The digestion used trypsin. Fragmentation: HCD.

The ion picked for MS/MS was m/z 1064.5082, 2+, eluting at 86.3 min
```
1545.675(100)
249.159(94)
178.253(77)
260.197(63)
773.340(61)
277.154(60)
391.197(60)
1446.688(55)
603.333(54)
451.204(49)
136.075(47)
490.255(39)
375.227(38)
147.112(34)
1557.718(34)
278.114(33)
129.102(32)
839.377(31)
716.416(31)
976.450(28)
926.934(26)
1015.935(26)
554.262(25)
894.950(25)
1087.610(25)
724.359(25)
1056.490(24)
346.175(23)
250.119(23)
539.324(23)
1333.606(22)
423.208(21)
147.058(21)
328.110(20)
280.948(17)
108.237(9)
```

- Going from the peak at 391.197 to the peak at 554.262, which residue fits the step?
  Subtraction gives 163.065, which matches the residue mass of tyrosine (Y) (163.063).

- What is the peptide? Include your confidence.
  LYNYQDDENEKLIDDLK (99%)

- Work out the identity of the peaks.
  147.112 = y1, 260.197 = y2, 375.227 = y3, 490.255 = y4, 603.333 = y5, 716.416 = y6, 1087.610 = y9, 1446.688 = y12, 277.154 = b2, 391.197 = b3, 554.262 = b4, 129.102 = y1-H2O, 1557.718 = y13-NH3, 249.159 = a2, 250.119 = int. YN-CO, 278.114 = int. YN, 136.075 = immonium Y

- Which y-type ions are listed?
  y1, y2, y3, y4, y5, y6, y9 and y12.